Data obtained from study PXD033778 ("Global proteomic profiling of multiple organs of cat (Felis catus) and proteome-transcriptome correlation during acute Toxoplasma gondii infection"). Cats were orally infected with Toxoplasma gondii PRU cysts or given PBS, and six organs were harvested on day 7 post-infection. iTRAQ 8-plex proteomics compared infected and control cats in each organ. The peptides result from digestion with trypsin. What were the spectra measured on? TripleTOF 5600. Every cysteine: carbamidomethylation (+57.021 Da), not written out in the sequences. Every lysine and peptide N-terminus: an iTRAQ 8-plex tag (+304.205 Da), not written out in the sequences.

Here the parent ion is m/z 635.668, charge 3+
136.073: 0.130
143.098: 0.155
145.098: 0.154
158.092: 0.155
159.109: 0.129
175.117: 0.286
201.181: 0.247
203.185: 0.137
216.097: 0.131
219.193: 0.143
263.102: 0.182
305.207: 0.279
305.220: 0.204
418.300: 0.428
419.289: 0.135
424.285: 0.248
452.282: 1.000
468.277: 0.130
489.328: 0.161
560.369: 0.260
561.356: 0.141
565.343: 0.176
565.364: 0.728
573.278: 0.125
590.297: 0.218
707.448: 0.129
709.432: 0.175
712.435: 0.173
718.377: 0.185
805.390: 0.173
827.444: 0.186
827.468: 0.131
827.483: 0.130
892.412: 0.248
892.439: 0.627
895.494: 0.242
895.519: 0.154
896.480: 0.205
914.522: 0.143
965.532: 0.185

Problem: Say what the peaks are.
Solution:
175.117 y1
590.297 y5
718.377 y6
805.390 y7
892.439 y8
452.282 b1
565.364 b2
712.435 b3
827.468 b4
158.092 y1-NH3
573.278 y5-NH3
896.480 b5-H2O
424.285 a1
216.097 int. SQ
263.102 int. FD

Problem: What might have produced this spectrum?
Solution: FLFDSVSSQNMGLR
Assignment confidence: confident
Close rivals: none

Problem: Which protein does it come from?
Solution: Importin N-terminal domain-containing protein (IPO5, A0ABI7YHW3), residues 153 to 166.

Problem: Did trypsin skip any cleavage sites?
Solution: Zero.

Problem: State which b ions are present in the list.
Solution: b1, b2, b3 and b4.

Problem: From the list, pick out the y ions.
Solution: y1, y5, y6, y7 and y8.